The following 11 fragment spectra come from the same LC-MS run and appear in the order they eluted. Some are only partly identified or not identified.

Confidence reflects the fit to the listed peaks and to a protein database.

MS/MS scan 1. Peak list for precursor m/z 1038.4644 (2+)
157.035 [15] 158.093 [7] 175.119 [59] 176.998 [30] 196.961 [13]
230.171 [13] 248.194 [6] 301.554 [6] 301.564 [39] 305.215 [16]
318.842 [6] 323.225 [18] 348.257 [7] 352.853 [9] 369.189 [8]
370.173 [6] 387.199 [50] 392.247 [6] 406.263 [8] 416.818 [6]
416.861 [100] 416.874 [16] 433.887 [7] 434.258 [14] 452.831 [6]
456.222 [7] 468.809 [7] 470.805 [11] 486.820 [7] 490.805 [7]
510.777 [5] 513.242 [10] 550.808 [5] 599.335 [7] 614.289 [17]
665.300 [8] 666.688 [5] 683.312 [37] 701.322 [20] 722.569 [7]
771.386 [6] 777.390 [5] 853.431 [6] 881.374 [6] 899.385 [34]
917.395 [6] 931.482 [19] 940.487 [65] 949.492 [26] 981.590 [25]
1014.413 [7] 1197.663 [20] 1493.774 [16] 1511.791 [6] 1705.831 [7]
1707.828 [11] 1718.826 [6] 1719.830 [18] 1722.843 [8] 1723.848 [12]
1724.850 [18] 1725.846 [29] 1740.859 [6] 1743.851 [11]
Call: (+304.21)-EK(+304.21)DTDS(+79.97)TGS(+79.97)PDR
Conf.: 0.55
Competing matches: (+304.21)-EK(+304.21)DT(+79.97)DSTGS(+79.97)PDR, probability 0.25
The peaks do not settle the modification site.
Peak identities for the leading candidate:
| m/z | ion |
|---|---|
| 175.119 | y1 |
| 387.199 | y3 |
| 434.258 | b1 |
| 981.590 | b3 |
| 1197.663 | b5 |
| 158.093 | y1-NH3 |
| 369.189 | y3-H2O |
| 370.173 | y3-NH3 |
| 456.222 | y4-H3PO4 |
| 513.242 | y5-H3PO4 |
| 614.289 | y6-H3PO4 |
| 406.263 | a1 |
| 305.215 | cleaved tag |

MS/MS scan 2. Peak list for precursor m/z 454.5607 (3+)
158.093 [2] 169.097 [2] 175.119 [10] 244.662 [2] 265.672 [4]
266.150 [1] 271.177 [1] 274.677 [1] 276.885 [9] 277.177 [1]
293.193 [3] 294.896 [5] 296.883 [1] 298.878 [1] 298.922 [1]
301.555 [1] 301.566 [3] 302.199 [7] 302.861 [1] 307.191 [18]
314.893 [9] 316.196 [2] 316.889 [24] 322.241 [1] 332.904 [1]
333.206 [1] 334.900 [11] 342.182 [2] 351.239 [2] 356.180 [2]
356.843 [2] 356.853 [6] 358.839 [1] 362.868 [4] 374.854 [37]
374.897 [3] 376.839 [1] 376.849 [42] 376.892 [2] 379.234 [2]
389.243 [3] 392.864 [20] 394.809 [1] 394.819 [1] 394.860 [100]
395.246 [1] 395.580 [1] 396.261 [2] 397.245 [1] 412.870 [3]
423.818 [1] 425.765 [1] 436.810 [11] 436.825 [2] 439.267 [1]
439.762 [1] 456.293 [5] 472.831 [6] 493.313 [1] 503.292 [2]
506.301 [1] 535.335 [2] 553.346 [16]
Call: (+304.21)-S(+79.97)RT(+79.97)PPAIR
Conf.: 0.70
Competing matches: -
Peak identities:
| m/z | ion |
|---|---|
| 175.119 | y1 |
| 456.293 | y4 |
| 553.346 | y5 |
| 277.177 | y5++ |
| 158.093 | y1-NH3 |
| 271.177 | y2-NH3 |
| 439.267 | y4-NH3 |
| 265.672 | b2-H3PO4++ |
| 356.180 | b3-H3PO4++ |

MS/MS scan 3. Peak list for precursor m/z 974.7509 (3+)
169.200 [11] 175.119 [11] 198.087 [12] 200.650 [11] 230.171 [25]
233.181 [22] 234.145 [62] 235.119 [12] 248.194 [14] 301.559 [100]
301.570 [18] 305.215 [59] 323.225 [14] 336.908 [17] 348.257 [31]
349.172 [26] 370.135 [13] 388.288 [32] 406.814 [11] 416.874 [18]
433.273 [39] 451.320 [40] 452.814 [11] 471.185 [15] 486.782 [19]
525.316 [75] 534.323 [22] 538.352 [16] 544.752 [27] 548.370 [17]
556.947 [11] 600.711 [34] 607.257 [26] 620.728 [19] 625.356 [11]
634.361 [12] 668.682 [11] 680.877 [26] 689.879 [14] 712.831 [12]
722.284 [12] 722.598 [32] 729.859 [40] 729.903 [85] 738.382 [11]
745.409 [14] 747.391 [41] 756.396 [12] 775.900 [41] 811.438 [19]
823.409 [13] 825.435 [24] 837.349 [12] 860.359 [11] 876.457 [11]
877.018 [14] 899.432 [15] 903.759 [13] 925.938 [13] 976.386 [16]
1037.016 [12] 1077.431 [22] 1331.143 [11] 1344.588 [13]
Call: no reliable match

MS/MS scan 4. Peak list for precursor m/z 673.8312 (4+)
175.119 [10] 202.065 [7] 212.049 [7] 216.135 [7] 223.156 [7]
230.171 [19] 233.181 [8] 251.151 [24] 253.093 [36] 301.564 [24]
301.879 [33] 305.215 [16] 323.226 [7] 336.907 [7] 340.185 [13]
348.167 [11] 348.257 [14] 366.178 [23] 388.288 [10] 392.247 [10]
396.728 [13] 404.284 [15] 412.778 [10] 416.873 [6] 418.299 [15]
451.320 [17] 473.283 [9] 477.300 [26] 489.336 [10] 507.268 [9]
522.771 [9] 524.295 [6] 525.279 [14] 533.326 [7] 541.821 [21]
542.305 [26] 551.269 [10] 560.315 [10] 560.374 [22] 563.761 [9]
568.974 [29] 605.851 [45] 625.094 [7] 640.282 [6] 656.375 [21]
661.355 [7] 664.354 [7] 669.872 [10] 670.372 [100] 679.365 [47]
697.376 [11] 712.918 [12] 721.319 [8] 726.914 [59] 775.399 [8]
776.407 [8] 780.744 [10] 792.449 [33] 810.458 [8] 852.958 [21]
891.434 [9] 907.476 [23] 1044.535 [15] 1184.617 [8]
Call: no reliable match

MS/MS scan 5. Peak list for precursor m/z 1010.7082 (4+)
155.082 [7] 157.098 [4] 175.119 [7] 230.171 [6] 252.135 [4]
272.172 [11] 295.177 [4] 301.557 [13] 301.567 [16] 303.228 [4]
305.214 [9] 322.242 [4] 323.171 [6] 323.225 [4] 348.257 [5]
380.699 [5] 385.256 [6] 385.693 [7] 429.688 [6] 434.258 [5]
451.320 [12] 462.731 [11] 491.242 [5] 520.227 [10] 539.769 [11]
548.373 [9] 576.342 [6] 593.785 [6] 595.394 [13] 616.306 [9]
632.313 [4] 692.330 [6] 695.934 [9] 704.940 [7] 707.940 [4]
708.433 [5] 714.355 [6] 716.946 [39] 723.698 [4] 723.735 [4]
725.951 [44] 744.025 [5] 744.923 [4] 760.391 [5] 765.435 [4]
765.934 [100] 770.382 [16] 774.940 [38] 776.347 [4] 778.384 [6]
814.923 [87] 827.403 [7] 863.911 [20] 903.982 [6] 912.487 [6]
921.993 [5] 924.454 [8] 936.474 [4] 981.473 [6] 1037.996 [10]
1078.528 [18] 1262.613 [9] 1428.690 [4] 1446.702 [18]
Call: no confident match

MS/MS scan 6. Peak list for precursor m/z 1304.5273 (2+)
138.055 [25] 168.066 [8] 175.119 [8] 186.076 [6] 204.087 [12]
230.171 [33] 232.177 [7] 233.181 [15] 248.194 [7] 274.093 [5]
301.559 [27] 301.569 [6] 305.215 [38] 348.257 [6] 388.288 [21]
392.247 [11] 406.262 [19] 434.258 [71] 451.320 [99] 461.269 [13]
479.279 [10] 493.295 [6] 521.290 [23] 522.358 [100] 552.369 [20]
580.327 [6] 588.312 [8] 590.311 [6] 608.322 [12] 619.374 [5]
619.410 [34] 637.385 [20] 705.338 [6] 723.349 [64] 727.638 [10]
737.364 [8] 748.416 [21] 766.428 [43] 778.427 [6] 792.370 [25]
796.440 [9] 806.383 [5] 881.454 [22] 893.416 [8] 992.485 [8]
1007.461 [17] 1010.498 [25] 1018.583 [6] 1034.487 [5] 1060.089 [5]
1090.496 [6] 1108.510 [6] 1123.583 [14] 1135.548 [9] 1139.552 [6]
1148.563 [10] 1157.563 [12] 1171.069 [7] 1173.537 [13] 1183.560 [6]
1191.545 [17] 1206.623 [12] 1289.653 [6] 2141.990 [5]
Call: unidentified

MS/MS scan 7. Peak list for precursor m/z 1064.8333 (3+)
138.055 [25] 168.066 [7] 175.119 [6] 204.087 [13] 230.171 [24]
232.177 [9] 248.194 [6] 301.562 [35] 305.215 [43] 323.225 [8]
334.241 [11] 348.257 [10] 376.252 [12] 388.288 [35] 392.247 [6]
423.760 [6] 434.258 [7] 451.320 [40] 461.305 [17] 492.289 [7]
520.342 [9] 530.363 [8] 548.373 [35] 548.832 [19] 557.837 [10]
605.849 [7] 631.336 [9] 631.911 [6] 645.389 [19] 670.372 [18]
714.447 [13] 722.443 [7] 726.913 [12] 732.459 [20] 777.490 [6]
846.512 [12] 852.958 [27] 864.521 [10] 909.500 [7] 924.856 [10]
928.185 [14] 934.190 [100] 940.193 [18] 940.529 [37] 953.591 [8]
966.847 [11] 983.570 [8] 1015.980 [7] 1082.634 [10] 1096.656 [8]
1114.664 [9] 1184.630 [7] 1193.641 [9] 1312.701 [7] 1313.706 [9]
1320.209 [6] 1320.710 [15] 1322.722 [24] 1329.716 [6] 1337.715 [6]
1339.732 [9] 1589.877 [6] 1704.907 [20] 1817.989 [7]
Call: unassigned

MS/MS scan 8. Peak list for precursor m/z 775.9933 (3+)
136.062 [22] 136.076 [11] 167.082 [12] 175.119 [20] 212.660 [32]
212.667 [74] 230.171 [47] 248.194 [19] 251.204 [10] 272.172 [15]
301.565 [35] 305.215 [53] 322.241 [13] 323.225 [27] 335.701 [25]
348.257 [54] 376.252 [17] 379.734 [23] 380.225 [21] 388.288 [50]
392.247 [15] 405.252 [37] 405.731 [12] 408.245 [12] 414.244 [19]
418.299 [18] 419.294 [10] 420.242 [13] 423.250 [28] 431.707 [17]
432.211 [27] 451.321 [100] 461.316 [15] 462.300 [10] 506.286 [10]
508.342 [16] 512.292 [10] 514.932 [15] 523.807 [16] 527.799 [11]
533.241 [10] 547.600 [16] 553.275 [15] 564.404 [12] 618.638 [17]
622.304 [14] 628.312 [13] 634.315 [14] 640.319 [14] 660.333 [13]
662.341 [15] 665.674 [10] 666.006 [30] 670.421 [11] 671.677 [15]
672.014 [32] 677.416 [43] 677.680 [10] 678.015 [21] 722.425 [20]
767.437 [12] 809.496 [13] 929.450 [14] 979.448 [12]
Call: unidentified

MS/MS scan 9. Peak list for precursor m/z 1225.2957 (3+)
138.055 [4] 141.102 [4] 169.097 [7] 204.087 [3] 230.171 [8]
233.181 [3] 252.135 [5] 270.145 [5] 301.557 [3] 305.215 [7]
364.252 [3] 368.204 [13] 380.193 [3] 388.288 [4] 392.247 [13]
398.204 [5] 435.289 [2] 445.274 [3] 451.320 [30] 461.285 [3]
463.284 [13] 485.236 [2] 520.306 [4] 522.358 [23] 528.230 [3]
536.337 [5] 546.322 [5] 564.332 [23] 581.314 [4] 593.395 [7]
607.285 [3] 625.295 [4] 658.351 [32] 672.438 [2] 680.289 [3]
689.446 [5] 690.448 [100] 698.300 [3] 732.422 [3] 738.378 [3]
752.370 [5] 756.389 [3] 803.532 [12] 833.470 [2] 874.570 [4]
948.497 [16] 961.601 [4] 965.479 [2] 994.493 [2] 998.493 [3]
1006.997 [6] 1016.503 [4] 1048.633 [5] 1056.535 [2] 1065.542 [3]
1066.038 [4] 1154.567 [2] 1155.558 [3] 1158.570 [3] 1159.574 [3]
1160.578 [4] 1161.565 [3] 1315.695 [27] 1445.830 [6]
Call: none found

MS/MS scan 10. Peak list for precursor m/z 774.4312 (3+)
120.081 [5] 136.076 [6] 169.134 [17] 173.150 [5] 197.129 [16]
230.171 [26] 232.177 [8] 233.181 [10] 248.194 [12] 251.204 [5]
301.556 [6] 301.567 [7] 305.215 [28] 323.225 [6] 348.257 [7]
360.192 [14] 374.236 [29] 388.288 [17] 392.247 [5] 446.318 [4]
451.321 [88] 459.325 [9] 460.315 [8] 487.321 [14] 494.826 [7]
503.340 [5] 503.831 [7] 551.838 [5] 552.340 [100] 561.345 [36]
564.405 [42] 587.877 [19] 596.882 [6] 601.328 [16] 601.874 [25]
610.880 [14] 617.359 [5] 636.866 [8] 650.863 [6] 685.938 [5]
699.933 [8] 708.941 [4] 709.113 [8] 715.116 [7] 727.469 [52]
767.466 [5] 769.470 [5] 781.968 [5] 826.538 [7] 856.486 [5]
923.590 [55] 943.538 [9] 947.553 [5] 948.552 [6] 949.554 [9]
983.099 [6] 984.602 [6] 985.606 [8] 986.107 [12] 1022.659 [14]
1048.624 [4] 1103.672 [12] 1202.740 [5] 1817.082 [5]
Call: (+304.21)-S(+79.97)IK(+304.21)S(+79.97)DVPVYLK(+304.21)
Conf.: 0.99
Competing matches: -
Peak identities:
| m/z | ion |
|---|---|
| 451.321 | y1 |
| 564.405 | y2 |
| 727.469 | y3 |
| 826.538 | y4 |
| 923.590 | y5 |
| 1022.659 | y6 |
| 617.359 | y10+++ |
| 487.321 | b2-H3PO4 |
| 460.315 | b3-H3PO4++ |
| 601.328 | b5-H3PO4++ |
| 650.863 | b6-H3PO4++ |
| 360.192 | PVY internal |
| 136.076 | immonium Y |
| 305.215 | cleaved tag |

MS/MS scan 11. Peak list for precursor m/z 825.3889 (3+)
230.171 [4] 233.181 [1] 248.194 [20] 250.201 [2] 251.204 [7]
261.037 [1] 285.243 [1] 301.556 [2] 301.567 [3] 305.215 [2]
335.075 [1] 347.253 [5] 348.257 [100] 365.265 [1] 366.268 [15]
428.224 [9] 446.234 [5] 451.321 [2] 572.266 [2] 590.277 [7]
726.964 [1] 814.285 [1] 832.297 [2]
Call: (+304.21)-T(+79.97)NGTRPQM(+15.99)T(+79.97)PEQMAK(+304.21)
Conf.: 0.20
Competing matches: (+304.21)-TNGT(+79.97)RPQM(+15.99)T(+79.97)PEQMAK(+304.21), probability 0.20; (+304.21)-TNGT(+79.97)RPQMT(+79.97)PEQM(+15.99)AK(+304.21), probability 0.15
The peaks do not settle the modification site.
Peak identities for the leading candidate:
| m/z | ion |
|---|---|
| 451.321 | y1 |
| 572.266 | a2 |
| 305.215 | cleaved tag |

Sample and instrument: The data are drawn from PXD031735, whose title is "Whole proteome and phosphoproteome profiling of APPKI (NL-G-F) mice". Origin (species): Mus musculus. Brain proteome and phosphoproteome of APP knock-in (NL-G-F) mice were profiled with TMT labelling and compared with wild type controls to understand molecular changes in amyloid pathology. Conditions of this sample: material: brain. Digest: trypsin. Instrument used: Q Exactive HF. Fragmentation used: HCD.